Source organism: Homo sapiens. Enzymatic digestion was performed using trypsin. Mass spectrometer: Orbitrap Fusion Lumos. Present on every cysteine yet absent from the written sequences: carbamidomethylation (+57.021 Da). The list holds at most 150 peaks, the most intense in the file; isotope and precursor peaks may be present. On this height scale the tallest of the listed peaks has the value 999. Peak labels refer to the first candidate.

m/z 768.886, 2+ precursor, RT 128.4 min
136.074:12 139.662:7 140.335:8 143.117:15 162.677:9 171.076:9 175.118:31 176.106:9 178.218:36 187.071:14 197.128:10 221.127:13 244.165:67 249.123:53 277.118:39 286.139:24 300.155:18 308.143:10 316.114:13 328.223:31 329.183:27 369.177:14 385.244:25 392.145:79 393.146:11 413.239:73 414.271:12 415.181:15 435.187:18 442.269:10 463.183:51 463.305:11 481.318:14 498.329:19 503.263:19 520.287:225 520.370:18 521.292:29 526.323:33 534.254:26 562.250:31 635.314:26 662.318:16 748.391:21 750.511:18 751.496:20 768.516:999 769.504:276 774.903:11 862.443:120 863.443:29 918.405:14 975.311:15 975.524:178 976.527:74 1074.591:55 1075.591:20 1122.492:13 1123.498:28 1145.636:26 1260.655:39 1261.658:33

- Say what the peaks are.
  175.118: y(1) +R, 520.287: y(4) +PFT, 635.314: y(5) +D, 748.391: y(6) +L, 862.443: y(7) +N, 975.524: y(8) +I, 1074.591: y(9) +V, 1145.636: y(10) +A, 1260.655: y(11) +D, 277.118: b(2) +FE, 392.145: b(3) +D, 463.183: b(4) +A, 562.250: b(5) +V, 503.263: y(4)-17, 249.123: a(2), 435.187: a(4), 534.254: a(5), 187.071: DA internal, 286.139: DAV internal, 316.114: EDA internal, 415.181: EDAV internal, 393.146: b(3) isotope, 521.292: y(4) isotope, 863.443: y(7) isotope, 976.527: y(8) isotope, 1075.591: y(9) isotope, 1261.658: y(11) isotope

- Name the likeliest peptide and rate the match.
  FEDAVINLDPFTR (firm, 99%)

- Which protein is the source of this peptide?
  Intermembrane lipid transfer protein VPS13D (VPS13D, Q5THJ4), residues 4023 to 4035.

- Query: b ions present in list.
  b2, b3, b4 and b5.

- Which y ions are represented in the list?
  y1, y4, y5, y6, y7, y8, y9, y10 and y11.